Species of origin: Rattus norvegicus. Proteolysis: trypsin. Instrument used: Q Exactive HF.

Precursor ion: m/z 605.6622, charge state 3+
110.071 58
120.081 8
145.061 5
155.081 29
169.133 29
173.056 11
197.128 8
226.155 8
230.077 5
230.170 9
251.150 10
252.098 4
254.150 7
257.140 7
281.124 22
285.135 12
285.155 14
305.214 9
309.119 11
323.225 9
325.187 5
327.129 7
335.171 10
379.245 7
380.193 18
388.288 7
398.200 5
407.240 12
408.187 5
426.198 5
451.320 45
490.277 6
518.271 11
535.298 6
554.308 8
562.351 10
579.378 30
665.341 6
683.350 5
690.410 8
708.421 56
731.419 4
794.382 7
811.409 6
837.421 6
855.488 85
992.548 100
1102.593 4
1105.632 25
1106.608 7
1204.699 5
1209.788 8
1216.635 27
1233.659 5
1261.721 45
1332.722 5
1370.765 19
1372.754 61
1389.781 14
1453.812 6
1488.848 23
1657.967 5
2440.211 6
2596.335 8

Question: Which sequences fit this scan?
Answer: GDGPVQGVIHFEQK[+304.2071], 99%

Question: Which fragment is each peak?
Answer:
992.548,y5
855.488,y4
1372.754,y9-NH3
110.071,immonium H
708.421,y3
451.320,y1
1261.721,y8
579.378,y2
169.133,PV-CO internal
155.081,GP internal
1105.632,y6
1488.848,y10
1389.781,y9
285.155,VQG internal
285.135,HF internal
407.240,GVIH internal
173.056,b2
309.119,b4-H2O
562.351,y2-NH3
251.150,IH internal
305.214,whole tag
690.410,y3-H2O
120.081,immonium F
197.128,PV internal
257.140,HF-CO internal
327.129,b4
254.150,GPV internal
408.187,b5-H2O
230.077,b3
426.198,b5
1204.699,y7
325.187,PVQ internal
398.200,a5
145.061,a2

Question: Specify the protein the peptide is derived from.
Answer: Superoxide dismutase [Cu-Zn] (Sod1, P07632), residues 11 to 24 (shared; other genes: 1).